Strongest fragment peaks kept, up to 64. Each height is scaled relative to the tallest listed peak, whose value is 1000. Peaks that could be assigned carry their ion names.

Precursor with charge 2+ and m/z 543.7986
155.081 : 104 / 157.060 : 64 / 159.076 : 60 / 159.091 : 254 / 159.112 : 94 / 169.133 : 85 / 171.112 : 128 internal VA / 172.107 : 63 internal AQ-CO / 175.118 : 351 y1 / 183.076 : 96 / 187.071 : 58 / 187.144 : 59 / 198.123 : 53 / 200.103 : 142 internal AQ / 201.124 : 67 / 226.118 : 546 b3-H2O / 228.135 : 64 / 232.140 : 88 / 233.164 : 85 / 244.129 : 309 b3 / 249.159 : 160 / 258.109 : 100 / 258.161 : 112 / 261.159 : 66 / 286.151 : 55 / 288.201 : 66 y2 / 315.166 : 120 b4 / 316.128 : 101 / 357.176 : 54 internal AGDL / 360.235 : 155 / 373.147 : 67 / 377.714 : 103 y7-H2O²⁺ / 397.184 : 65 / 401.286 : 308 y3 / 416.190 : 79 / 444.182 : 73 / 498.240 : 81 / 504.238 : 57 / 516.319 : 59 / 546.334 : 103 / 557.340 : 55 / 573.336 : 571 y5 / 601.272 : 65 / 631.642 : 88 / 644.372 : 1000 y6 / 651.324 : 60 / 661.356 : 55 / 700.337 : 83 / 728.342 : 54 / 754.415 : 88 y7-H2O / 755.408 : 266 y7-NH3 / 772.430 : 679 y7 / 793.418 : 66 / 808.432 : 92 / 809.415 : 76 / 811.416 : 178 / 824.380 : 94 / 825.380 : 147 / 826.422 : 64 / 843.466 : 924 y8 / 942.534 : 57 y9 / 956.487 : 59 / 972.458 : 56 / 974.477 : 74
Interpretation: GSVAQAGDLLR
Confidence: 99%
Elemental formula: C45H79N15O16; Intensity explained: 60%; Cleavages seen: 8 of 10; Measured neutral mass: 1085.583 Da

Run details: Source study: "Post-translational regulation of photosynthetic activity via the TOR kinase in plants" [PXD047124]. The sample material stems from Nicotiana benthamiana. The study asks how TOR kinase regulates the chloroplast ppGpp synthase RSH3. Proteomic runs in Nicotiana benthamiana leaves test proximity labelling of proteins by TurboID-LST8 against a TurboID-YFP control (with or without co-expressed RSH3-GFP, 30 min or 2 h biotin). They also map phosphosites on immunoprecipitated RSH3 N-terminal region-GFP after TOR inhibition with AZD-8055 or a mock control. Sample conditions: material: leaf; treatment: vehicle (DMSO). Enzyme used for proteolysis: trypsin. Fragmentation: HCD; instrument: Q Exactive.